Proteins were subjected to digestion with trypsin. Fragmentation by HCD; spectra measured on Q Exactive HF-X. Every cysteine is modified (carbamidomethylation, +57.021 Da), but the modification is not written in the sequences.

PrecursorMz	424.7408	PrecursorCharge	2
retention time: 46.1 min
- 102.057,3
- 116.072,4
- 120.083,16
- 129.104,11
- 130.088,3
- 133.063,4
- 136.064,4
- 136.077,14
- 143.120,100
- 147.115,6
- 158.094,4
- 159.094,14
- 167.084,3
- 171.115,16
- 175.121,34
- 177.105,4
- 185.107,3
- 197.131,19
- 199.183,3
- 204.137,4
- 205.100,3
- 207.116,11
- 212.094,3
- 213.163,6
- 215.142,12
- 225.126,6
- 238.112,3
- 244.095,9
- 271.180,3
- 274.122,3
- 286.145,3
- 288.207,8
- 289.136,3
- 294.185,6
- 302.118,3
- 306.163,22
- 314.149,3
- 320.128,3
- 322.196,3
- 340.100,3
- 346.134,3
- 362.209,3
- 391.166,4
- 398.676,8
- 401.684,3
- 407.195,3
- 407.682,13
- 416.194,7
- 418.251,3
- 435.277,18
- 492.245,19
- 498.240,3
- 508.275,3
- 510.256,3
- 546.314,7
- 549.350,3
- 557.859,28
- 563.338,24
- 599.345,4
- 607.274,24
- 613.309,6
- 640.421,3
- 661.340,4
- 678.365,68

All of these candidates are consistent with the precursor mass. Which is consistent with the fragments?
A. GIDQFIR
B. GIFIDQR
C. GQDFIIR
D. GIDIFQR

GIDQFIR, listed as A.

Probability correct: 98%
Assignments: 143.120 is a(2) | 678.365 is y(5) | 175.121 is y(1) | 563.338 is y(4) | 435.277 is y(3) | 171.115 is b(2) | 120.083 is Imm-F | 244.095 is internal-DQ | 288.207 is y(2) | 546.314 is y(4)-NH3 | 391.166 is internal-DQF | 158.094 is y(1)-NH3 | 661.340 is y(5)-NH3 | 286.145 is b(3) | 418.251 is y(3)-NH3 | 271.180 is y(2)-NH3